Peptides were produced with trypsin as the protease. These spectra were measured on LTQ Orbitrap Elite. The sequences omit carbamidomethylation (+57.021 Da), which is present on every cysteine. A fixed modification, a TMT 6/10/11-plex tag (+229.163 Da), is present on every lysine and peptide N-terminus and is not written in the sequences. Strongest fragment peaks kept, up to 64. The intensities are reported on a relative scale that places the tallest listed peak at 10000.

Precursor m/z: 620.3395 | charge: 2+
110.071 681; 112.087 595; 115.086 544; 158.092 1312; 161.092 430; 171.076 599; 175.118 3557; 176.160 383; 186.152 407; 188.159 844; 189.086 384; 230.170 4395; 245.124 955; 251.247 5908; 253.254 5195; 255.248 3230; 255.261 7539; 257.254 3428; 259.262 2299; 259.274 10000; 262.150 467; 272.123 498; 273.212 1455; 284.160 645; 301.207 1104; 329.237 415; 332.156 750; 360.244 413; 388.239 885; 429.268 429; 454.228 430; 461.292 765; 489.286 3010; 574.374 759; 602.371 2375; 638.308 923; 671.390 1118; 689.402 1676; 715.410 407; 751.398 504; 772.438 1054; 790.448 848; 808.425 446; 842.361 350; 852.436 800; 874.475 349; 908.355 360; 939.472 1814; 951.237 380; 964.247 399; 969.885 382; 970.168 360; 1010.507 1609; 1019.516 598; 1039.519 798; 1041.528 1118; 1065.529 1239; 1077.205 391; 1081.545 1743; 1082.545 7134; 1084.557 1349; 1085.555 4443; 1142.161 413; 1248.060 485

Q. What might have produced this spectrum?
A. ASTLSTTSSR
Reliability: confident, 99%

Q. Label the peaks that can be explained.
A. y1 = 175.118, y2 = 262.150, y6 = 638.308, y7 = 751.398, y8 = 852.436, y9 = 939.472, b1 = 301.207, b2 = 388.239, b3 = 489.286, b4 = 602.371, b5 = 689.402, b6 = 790.448, y1-NH3 = 158.092, y2-NH3 = 245.124, y3-NH3 = 332.156, b5-H2O = 671.390, b6-H2O = 772.438, a1 = 273.212, a2 = 360.244, a3 = 461.292, a4 = 574.374, immonium R-NH3 = 112.087, whole tag = 230.170

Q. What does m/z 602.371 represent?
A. The peak at m/z 602.371 is b4: the first 4 residues (ASTL), charge 1+.

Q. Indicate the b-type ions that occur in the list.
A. b1, b2, b3, b4, b5 and b6.

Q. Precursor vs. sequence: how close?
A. Error in ppm: -2.0 (calculated m/z 620.3407).

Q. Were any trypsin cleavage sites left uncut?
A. No missed cleavages.